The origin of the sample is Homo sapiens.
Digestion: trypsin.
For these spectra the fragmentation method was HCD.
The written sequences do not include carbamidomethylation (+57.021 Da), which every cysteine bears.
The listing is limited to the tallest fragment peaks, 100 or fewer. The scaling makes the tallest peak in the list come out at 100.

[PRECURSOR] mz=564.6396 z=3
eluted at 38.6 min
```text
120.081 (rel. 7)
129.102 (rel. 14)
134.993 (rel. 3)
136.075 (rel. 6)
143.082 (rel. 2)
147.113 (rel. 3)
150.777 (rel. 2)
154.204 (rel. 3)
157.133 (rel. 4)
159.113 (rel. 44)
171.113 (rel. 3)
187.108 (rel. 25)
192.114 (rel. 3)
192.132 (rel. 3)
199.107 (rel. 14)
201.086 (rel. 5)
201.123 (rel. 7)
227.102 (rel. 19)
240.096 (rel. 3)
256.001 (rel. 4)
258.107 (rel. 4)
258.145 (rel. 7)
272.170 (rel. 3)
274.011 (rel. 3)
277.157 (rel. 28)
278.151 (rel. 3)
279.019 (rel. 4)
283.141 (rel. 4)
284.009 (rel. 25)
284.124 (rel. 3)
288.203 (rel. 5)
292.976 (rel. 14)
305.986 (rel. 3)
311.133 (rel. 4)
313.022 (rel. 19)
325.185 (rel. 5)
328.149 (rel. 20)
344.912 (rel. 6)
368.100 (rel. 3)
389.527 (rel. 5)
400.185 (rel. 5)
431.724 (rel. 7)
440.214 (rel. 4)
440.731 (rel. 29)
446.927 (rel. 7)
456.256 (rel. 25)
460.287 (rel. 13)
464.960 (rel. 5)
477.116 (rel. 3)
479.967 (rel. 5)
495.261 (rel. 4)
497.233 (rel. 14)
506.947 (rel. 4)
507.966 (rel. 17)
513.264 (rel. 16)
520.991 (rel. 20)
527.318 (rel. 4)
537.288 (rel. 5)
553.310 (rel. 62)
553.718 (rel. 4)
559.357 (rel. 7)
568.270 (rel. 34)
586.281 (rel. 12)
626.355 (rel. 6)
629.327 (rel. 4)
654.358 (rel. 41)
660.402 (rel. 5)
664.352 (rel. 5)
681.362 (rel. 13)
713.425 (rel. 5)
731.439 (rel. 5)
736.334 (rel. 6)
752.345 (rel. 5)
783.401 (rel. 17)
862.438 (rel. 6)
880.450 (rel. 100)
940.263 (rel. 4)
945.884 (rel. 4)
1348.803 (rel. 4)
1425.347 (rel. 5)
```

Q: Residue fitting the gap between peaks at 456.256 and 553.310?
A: Subtraction gives 97.054, which matches the residue mass of proline (P) (97.053).

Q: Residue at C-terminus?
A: Arginine, symbol R.

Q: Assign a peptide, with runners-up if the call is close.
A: SVAAEGALLPQ[Deamidated]TPPSPR
Match confidence: 0.90
Could also be: nothing close

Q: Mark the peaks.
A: 272.170: y2 +PR | 456.256: y4 +PS | 553.310: y5 +P | 277.157: y5++ | 654.358: y6 +T | 783.401: y7 +Q[Deamidated] | 880.450: y8 +P | 440.731: y8++ | 187.108: b2 +SV | 258.145: b3 +A | 586.281: b7 | 862.438: y8-H2O | 431.724: y8-H2O++ | 440.214: b5-H2O | 497.233: b6-H2O | 568.270: b7-H2O | 681.362: b8-H2O | 159.113: a2 | 143.082: internal AA | 171.113: internal VA | 199.107: internal TP | 201.086: internal AE | 227.102: internal PQ[Deamidated] | 240.096: internal AEG-H2O | 258.107: internal AEG | 328.149: internal PQ[Deamidated]T